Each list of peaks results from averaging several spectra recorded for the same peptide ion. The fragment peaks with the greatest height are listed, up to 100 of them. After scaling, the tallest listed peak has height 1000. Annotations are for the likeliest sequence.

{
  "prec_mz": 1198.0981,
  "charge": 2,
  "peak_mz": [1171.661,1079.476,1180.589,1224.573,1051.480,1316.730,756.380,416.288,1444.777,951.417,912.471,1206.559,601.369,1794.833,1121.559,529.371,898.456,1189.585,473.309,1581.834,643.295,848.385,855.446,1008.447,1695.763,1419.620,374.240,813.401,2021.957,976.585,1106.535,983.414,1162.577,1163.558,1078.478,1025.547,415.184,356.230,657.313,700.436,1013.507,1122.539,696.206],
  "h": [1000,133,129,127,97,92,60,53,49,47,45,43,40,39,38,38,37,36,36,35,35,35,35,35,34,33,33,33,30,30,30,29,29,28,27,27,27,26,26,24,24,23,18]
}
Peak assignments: 374.240: y3 +QVK, 473.309: y4 +V, 601.369: y5 +Q, 700.436: y6 +V, 976.585: y8 +LY, 1316.730: y12, 1444.777: y14 +GA, 1581.834: y15 +H, 951.417: b10, 1008.447: b11 +G, 1079.476: b12 +A, 1419.620: b16, 1695.763: b18 +LY, 848.385: b18²⁺, 1794.833: b19 +V, 2021.957: b21 +QV, 356.230: y3-H2O, 1051.480: a12, 1189.585: prec-NH3²⁺
Top candidate: LAGEGEAGEHGAPAGDLYVQVQVK
P(correct): 90%
Mods: none
Stretches of unproven order: L1-E9, P13-D16, L17-Y18, Q22-K24

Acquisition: The sample derives from Escherichia coli. Fragmentation by HCD.